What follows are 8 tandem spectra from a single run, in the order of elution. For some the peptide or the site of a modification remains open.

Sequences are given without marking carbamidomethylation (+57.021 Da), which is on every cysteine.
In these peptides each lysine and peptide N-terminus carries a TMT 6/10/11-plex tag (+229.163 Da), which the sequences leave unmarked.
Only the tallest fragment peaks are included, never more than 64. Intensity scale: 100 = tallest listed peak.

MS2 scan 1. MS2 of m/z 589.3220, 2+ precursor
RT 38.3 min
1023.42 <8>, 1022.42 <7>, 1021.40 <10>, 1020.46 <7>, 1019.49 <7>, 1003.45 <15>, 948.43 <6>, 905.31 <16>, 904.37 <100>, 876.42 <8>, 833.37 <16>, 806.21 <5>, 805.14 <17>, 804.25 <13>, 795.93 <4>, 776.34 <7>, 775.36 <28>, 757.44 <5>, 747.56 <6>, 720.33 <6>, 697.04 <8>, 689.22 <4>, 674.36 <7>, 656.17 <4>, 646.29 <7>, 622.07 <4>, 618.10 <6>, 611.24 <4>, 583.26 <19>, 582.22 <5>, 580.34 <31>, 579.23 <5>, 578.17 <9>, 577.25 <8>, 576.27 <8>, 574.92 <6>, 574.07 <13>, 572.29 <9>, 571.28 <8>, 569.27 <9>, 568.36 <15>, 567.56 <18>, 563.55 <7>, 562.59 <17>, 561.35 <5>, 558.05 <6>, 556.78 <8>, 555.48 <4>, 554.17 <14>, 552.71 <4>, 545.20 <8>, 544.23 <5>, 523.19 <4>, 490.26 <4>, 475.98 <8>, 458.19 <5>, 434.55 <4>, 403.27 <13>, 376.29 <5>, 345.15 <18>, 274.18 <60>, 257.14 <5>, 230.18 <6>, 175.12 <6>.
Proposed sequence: DLSTEEVR (99%)
Precursor error: +8.9 ppm | Bonds covered: 7 of 7 | From protein: Microtubule-associated protein 1A (MAP1A, P78559) | Taxon: Homo sapiens
Marked peaks:
1023.42 <8> = n/a, 1022.42 <7> = n/a, 1021.40 <10> = n/a, 1020.46 <7> = n/a, 1019.49 <7> = n/a, 1003.45 <15> = b7+, 948.43 <6> = n/a, 905.31 <16> = b6+ 13C, 904.37 <100> = b6+, 876.42 <8> = a6+, 833.37 <16> = y7+, 806.21 <5> = n/a, 805.14 <17> = n/a, 804.25 <13> = n/a, 795.93 <4> = n/a, 776.34 <7> = b5+ 13C, 775.36 <28> = b5+, 757.44 <5> = b5-H2O+, 747.56 <6> = n/a, 720.33 <6> = y6+, 697.04 <8> = n/a, 689.22 <4> = n/a, 674.36 <7> = n/a, 656.17 <4> = n/a, 646.29 <7> = b4+, 622.07 <4> = n/a, 618.10 <6> = n/a, 611.24 <4> = n/a, 583.26 <19> = n/a, 582.22 <5> = n/a, 580.34 <31> = parent-H2O++, 579.23 <5> = n/a, 578.17 <9> = n/a, 577.25 <8> = n/a, 576.27 <8> = n/a, 574.92 <6> = n/a, 574.07 <13> = n/a, 572.29 <9> = n/a, 571.28 <8> = n/a, 569.27 <9> = n/a, 568.36 <15> = n/a, 567.56 <18> = n/a, 563.55 <7> = n/a, 562.59 <17> = n/a, 561.35 <5> = n/a, 558.05 <6> = n/a, 556.78 <8> = n/a, 555.48 <4> = n/a, 554.17 <14> = n/a, 552.71 <4> = n/a, 545.20 <8> = b3+, 544.23 <5> = n/a, 523.19 <4> = n/a, 490.26 <4> = n/a, 475.98 <8> = n/a, 458.19 <5> = b2+, 434.55 <4> = n/a, 403.27 <13> = y3+, 376.29 <5> = n/a, 345.15 <18> = b1+, 274.18 <60> = y2+, 257.14 <5> = y2-NH3+, 230.18 <6> = n/a, 175.12 <6> = y1+.

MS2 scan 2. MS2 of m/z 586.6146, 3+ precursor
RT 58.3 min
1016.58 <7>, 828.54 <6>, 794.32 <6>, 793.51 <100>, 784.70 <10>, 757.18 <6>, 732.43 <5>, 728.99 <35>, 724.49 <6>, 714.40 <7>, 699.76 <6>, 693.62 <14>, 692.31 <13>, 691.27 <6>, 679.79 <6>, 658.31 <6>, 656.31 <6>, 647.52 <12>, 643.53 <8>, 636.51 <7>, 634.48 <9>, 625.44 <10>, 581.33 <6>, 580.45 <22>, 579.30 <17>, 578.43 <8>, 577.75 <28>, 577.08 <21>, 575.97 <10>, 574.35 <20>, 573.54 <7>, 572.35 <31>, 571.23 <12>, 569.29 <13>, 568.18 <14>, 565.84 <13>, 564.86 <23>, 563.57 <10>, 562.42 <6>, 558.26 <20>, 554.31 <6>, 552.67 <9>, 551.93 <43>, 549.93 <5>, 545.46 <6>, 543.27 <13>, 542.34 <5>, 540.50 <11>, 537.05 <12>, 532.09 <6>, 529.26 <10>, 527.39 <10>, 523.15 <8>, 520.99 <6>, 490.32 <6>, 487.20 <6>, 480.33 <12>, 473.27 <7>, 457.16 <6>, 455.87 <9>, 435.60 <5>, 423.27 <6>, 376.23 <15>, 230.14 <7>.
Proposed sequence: no reliable match

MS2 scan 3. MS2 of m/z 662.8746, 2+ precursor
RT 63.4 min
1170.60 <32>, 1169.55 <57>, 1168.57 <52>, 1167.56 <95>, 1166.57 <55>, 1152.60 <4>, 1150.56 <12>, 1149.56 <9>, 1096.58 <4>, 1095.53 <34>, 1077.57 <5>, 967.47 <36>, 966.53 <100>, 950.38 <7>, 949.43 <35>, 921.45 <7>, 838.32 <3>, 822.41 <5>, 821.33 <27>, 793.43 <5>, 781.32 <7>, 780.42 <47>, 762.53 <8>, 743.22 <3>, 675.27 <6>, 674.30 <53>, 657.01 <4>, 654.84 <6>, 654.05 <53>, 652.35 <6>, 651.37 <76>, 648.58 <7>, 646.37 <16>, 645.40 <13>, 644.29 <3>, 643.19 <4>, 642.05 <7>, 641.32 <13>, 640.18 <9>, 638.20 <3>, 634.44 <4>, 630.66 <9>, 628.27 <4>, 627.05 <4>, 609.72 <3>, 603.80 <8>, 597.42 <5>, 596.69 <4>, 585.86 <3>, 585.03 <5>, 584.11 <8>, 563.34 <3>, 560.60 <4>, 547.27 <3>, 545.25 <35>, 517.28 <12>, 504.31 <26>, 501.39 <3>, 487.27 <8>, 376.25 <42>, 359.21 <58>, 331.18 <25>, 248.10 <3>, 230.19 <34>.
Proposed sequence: FPAEM[Oxidation]QK (85%)
Precursor error: +6.3 ppm | Bonds covered: 4 of 6 | From protein: Protein phosphatase 1 regulatory subunit 36 (PPP1R36, Q96LQ0) | Taxon: Homo sapiens
Marked peaks:
1170.60 <32> = n/a, 1169.55 <57> = n/a, 1168.57 <52> = n/a, 1167.56 <95> = n/a, 1166.57 <55> = n/a, 1152.60 <4> = n/a, 1150.56 <12> = n/a, 1149.56 <9> = n/a, 1096.58 <4> = n/a, 1095.53 <34> = n/a, 1077.57 <5> = n/a, 967.47 <36> = n/a, 966.53 <100> = n/a, 950.38 <7> = b6+ 13C, 949.43 <35> = b6+, 921.45 <7> = a6+, 838.32 <3> = n/a, 822.41 <5> = b5+ 13C, 821.33 <27> = b5+, 793.43 <5> = a5+, 781.32 <7> = y4+ 13C, 780.42 <47> = y4+, 762.53 <8> = n/a, 743.22 <3> = n/a, 675.27 <6> = b4+ 13C, 674.30 <53> = b4+, 657.01 <4> = n/a, 654.84 <6> = n/a, 654.05 <53> = parent-H2O++, 652.35 <6> = y3+ 13C, 651.37 <76> = y3+, 648.58 <7> = n/a, 646.37 <16> = a4+, 645.40 <13> = n/a, 644.29 <3> = n/a, 643.19 <4> = n/a, 642.05 <7> = n/a, 641.32 <13> = n/a, 640.18 <9> = n/a, 638.20 <3> = n/a, 634.44 <4> = n/a, 630.66 <9> = n/a, 628.27 <4> = n/a, 627.05 <4> = n/a, 609.72 <3> = n/a, 603.80 <8> = n/a, 597.42 <5> = n/a, 596.69 <4> = n/a, 585.86 <3> = n/a, 585.03 <5> = n/a, 584.11 <8> = n/a, 563.34 <3> = n/a, 560.60 <4> = n/a, 547.27 <3> = n/a, 545.25 <35> = b3+, 517.28 <12> = a3+, 504.31 <26> = y2+, 501.39 <3> = n/a, 487.27 <8> = y2-NH3+, 376.25 <42> = y1+, 359.21 <58> = y1-NH3+, 331.18 <25> = n/a, 248.10 <3> = n/a, 230.19 <34> = n/a.

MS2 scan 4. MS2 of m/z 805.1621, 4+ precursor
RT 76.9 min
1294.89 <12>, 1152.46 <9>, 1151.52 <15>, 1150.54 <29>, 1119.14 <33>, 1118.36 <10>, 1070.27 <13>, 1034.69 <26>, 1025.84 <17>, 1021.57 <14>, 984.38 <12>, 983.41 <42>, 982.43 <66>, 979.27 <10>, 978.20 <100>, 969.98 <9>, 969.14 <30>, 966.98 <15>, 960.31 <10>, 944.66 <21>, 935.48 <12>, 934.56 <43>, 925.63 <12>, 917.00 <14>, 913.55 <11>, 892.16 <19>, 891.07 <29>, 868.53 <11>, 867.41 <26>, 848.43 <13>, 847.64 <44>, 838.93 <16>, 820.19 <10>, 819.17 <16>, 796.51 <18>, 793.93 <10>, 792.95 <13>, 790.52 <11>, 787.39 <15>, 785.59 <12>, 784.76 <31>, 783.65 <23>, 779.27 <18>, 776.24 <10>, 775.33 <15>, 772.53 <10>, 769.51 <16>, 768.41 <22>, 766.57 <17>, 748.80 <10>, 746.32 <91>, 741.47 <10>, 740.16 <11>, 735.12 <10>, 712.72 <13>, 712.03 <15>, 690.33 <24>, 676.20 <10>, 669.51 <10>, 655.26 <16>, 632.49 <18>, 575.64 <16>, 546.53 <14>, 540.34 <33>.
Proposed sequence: YMMIVDPAISSSGPAGSYRPYDEGLRR (99%)
Precursor error: +9.1 ppm | Bonds covered: 11 of 26 | From protein: Lysosomal alpha-glucosidase (GAA, P10253) | Taxon: Homo sapiens
Marked peaks:
1294.89 <12> = n/a, 1152.46 <9> = n/a, 1151.52 <15> = b8+ 13C, 1150.54 <29> = b8+, 1119.14 <33> = n/a, 1118.36 <10> = n/a, 1070.27 <13> = y20++, 1034.69 <26> = y19++, 1025.84 <17> = n/a, 1021.57 <14> = n/a, 984.38 <12> = n/a, 983.41 <42> = b6+ 13C, 982.43 <66> = b6+, 979.27 <10> = n/a, 978.20 <100> = y18++, 969.98 <9> = n/a, 969.14 <30> = n/a, 966.98 <15> = n/a, 960.31 <10> = n/a, 944.66 <21> = n/a, 935.48 <12> = n/a, 934.56 <43> = y17++, 925.63 <12> = n/a, 917.00 <14> = n/a, 913.55 <11> = n/a, 892.16 <19> = n/a, 891.07 <29> = y16++, 868.53 <11> = b5+ 13C, 867.41 <26> = b5+, 848.43 <13> = n/a, 847.64 <44> = y15++, 838.93 <16> = n/a, 820.19 <10> = n/a, 819.17 <16> = y14++, 796.51 <18> = n/a, 793.93 <10> = n/a, 792.95 <13> = n/a, 790.52 <11> = n/a, 787.39 <15> = n/a, 785.59 <12> = n/a, 784.76 <31> = y22+++, 783.65 <23> = n/a, 779.27 <18> = n/a, 776.24 <10> = n/a, 775.33 <15> = n/a, 772.53 <10> = n/a, 769.51 <16> = n/a, 768.41 <22> = b4+, 766.57 <17> = n/a, 748.80 <10> = n/a, 746.32 <91> = y21+++, 741.47 <10> = n/a, 740.16 <11> = n/a, 735.12 <10> = n/a, 712.72 <13> = n/a, 712.03 <15> = n/a, 690.33 <24> = n/a, 676.20 <10> = n/a, 669.51 <10> = n/a, 655.26 <16> = b3+, 632.49 <18> = n/a, 575.64 <16> = n/a, 546.53 <14> = n/a, 540.34 <33> = b7++ or y14-H2O+++.

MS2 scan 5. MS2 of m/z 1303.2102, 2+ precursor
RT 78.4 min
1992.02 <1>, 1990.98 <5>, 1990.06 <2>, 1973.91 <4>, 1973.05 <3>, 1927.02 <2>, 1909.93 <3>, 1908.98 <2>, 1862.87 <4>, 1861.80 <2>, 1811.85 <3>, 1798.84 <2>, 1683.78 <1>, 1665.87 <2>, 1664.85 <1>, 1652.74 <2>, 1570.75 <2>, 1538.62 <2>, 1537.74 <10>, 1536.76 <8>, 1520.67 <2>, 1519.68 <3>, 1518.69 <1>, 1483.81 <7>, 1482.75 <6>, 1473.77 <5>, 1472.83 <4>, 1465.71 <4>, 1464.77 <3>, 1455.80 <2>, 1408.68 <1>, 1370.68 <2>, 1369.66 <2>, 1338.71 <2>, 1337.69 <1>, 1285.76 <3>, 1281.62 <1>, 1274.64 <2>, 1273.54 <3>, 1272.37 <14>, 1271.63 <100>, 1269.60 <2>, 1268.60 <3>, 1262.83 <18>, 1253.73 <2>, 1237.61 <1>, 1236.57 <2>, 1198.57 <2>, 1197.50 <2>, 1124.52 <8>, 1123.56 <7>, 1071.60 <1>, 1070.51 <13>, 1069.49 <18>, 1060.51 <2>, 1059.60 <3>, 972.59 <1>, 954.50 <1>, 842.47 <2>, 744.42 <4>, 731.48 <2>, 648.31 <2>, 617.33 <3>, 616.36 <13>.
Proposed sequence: LGTDQPLDQATISLQM[Oxidation]GTNK (90%)
Precursor error: +8.6 ppm | Bonds covered: 7 of 19 | From protein: Calponin-1 (CNN1, P51911) | Taxon: Homo sapiens
Marked peaks:
1992.02 <1> = n/a, 1990.98 <5> = n/a, 1990.06 <2> = n/a, 1973.91 <4> = y16-NH3+ 13C, 1973.05 <3> = y16-NH3+, 1927.02 <2> = n/a, 1909.93 <3> = n/a, 1908.98 <2> = n/a, 1862.87 <4> = n/a, 1861.80 <2> = n/a, 1811.85 <3> = n/a, 1798.84 <2> = n/a, 1683.78 <1> = n/a, 1665.87 <2> = n/a, 1664.85 <1> = n/a, 1652.74 <2> = n/a, 1570.75 <2> = n/a, 1538.62 <2> = n/a, 1537.74 <10> = n/a, 1536.76 <8> = y12+, 1520.67 <2> = y12-NH3+ 13C, 1519.68 <3> = y12-NH3+, 1518.69 <1> = n/a, 1483.81 <7> = n/a, 1482.75 <6> = b12+, 1473.77 <5> = n/a, 1472.83 <4> = n/a, 1465.71 <4> = b12-NH3+, 1464.77 <3> = b12-H2O+, 1455.80 <2> = n/a, 1408.68 <1> = n/a, 1370.68 <2> = b11+ 13C, 1369.66 <2> = b11+, 1338.71 <2> = n/a, 1337.69 <1> = n/a, 1285.76 <3> = n/a, 1281.62 <1> = n/a, 1274.64 <2> = n/a, 1273.54 <3> = n/a, 1272.37 <14> = n/a, 1271.63 <100> = n/a, 1269.60 <2> = b10+ 13C, 1268.60 <3> = b10+, 1262.83 <18> = n/a, 1253.73 <2> = n/a, 1237.61 <1> = n/a, 1236.57 <2> = n/a, 1198.57 <2> = n/a, 1197.50 <2> = n/a, 1124.52 <8> = n/a, 1123.56 <7> = y8+, 1071.60 <1> = n/a, 1070.51 <13> = b8+ 13C, 1069.49 <18> = b8+, 1060.51 <2> = n/a, 1059.60 <3> = n/a, 972.59 <1> = n/a, 954.50 <1> = n/a, 842.47 <2> = n/a, 744.42 <4> = b5+, 731.48 <2> = n/a, 648.31 <2> = y4+, 617.33 <3> = b4+ 13C, 616.36 <13> = b4+.

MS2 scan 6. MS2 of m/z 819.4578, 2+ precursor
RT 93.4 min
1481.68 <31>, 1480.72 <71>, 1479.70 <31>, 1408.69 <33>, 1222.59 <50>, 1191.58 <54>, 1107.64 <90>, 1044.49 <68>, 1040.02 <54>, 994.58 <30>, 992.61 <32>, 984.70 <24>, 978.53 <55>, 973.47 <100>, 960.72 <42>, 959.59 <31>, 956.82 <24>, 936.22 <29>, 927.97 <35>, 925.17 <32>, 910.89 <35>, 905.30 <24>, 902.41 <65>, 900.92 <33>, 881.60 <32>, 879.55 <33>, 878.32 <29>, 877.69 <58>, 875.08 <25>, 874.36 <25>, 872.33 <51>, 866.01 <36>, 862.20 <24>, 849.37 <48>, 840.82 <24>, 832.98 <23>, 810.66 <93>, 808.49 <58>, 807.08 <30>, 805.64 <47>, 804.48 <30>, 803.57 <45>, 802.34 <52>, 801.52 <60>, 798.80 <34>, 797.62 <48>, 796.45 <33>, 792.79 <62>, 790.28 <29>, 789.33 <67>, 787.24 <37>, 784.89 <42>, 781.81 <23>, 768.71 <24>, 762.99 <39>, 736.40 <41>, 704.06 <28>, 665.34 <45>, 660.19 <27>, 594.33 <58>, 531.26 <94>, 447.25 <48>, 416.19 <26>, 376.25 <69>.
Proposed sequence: WDEELAAFAK (99%)
Precursor error: +8.8 ppm | Bonds covered: 9 of 9 | From protein: Peptidase inhibitor 16 (PI16, Q6UXB8) | Taxon: Homo sapiens
Marked peaks:
1481.68 <31> = n/a, 1480.72 <71> = n/a, 1479.70 <31> = n/a, 1408.69 <33> = n/a, 1222.59 <50> = y9+, 1191.58 <54> = b8+, 1107.64 <90> = y8+, 1044.49 <68> = b7+, 1040.02 <54> = n/a, 994.58 <30> = n/a, 992.61 <32> = n/a, 984.70 <24> = n/a, 978.53 <55> = y7+, 973.47 <100> = b6+, 960.72 <42> = n/a, 959.59 <31> = n/a, 956.82 <24> = n/a, 936.22 <29> = n/a, 927.97 <35> = n/a, 925.17 <32> = n/a, 910.89 <35> = n/a, 905.30 <24> = n/a, 902.41 <65> = b5+, 900.92 <33> = n/a, 881.60 <32> = n/a, 879.55 <33> = n/a, 878.32 <29> = n/a, 877.69 <58> = n/a, 875.08 <25> = n/a, 874.36 <25> = a5+, 872.33 <51> = n/a, 866.01 <36> = n/a, 862.20 <24> = n/a, 849.37 <48> = y6+, 840.82 <24> = n/a, 832.98 <23> = n/a, 810.66 <93> = parent-H2O++, 808.49 <58> = n/a, 807.08 <30> = n/a, 805.64 <47> = n/a, 804.48 <30> = n/a, 803.57 <45> = n/a, 802.34 <52> = n/a, 801.52 <60> = n/a, 798.80 <34> = n/a, 797.62 <48> = n/a, 796.45 <33> = n/a, 792.79 <62> = n/a, 790.28 <29> = b4+ 13C, 789.33 <67> = b4+, 787.24 <37> = n/a, 784.89 <42> = n/a, 781.81 <23> = n/a, 768.71 <24> = n/a, 762.99 <39> = n/a, 736.40 <41> = y5+, 704.06 <28> = n/a, 665.34 <45> = y4+, 660.19 <27> = b3+, 594.33 <58> = y3+, 531.26 <94> = b2+, 447.25 <48> = y2+, 416.19 <26> = b1+, 376.25 <69> = y1+.

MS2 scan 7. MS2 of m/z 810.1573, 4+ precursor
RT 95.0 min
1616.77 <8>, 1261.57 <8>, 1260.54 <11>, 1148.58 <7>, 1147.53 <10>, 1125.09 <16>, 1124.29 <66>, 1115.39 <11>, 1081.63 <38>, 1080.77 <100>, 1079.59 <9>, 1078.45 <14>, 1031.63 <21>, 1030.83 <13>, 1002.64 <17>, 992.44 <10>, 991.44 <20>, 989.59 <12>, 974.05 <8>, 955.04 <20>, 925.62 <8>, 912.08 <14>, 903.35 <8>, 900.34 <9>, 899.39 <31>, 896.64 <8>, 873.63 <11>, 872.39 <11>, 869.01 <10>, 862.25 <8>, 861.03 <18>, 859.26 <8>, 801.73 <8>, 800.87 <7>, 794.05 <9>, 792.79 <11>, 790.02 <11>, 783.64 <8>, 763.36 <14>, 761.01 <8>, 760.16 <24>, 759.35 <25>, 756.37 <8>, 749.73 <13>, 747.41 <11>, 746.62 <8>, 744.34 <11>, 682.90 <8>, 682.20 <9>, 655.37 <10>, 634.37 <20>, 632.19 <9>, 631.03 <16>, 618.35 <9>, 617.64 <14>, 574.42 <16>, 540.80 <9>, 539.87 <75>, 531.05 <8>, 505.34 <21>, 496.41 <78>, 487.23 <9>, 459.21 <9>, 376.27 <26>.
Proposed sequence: TQPVTFDEIQEVEEEGVSPMEEEK (99%)
Precursor error: +9.7 ppm | Bonds covered: 17 of 23 | From protein: Uncharacterized protein C11orf96 (C11orf96, Q7Z7L8) | Taxon: Homo sapiens
Marked peaks:
1616.77 <8> = b12+, 1261.57 <8> = b9+ 13C, 1260.54 <11> = b9+, 1148.58 <7> = b8+ 13C, 1147.53 <10> = b8+, 1125.09 <16> = n/a, 1124.29 <66> = b18++, 1115.39 <11> = n/a, 1081.63 <38> = n/a, 1080.77 <100> = b17++, 1079.59 <9> = y7+ 13C, 1078.45 <14> = y7+, 1031.63 <21> = n/a, 1030.83 <13> = b16++, 1002.64 <17> = b15++, 992.44 <10> = y6+ 13C, 991.44 <20> = y6+, 989.59 <12> = y15++, 974.05 <8> = n/a, 955.04 <20> = n/a, 925.62 <8> = y14++, 912.08 <14> = n/a, 903.35 <8> = b6+, 900.34 <9> = n/a, 899.39 <31> = n/a, 896.64 <8> = n/a, 873.63 <11> = n/a, 872.39 <11> = n/a, 869.01 <10> = n/a, 862.25 <8> = n/a, 861.03 <18> = y13++, 859.26 <8> = n/a, 801.73 <8> = n/a, 800.87 <7> = n/a, 794.05 <9> = n/a, 792.79 <11> = n/a, 790.02 <11> = n/a, 783.64 <8> = n/a, 763.36 <14> = y4+, 761.01 <8> = n/a, 760.16 <24> = n/a, 759.35 <25> = b11++, 756.37 <8> = b5+, 749.73 <13> = n/a, 747.41 <11> = n/a, 746.62 <8> = n/a, 744.34 <11> = n/a, 682.90 <8> = n/a, 682.20 <9> = n/a, 655.37 <10> = b4+, 634.37 <20> = y3+, 632.19 <9> = n/a, 631.03 <16> = n/a, 618.35 <9> = n/a, 617.64 <14> = n/a, 574.42 <16> = b8++, 540.80 <9> = n/a, 539.87 <75> = y7++, 531.05 <8> = n/a, 505.34 <21> = y2+, 496.41 <78> = y6++, 487.23 <9> = y2-H2O+ or y6-H2O++, 459.21 <9> = b2+, 376.27 <26> = y1+.

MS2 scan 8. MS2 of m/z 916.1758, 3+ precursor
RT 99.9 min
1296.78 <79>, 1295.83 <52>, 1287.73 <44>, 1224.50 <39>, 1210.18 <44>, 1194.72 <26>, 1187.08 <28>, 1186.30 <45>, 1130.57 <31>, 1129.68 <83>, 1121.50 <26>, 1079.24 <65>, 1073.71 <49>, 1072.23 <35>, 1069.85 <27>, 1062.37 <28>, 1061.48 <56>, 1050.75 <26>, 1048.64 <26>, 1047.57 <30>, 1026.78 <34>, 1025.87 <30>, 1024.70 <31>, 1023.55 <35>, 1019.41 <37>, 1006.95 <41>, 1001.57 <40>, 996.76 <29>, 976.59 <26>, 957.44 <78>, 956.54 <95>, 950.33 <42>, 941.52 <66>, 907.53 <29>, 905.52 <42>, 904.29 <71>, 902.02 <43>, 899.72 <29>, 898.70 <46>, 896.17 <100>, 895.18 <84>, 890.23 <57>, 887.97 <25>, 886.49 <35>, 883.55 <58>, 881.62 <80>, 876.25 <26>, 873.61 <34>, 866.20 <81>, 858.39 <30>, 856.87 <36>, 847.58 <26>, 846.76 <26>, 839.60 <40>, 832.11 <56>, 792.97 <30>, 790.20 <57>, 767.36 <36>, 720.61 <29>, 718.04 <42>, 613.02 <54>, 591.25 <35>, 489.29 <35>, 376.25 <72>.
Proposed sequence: unidentified

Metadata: Taxon: Homo sapiens. FFPE deparaffinisation, heat lysis, FASP trypsin digestion, TMT 11-plex labelling with pooled reference (131C), high-pH reversed-phase fractionation into 10 fractions, nanoLC on C18 50 cm, Orbitrap Fusion Lumos SPS-MS3. Recorded for this sample: material: formalin-fixed paraffin-embedded tumour tissue; clinical group: soft tissue sarcoma; mixed: 10 sarcoma patient samples plus pooled reference; fraction: high-pH fraction 05. The peptides come from proteins digested with trypsin. The instrument in this experiment was Orbitrap Fusion Lumos; ions were fragmented by CID. Fragment masses are of low resolution, good to about 0.5 m/z.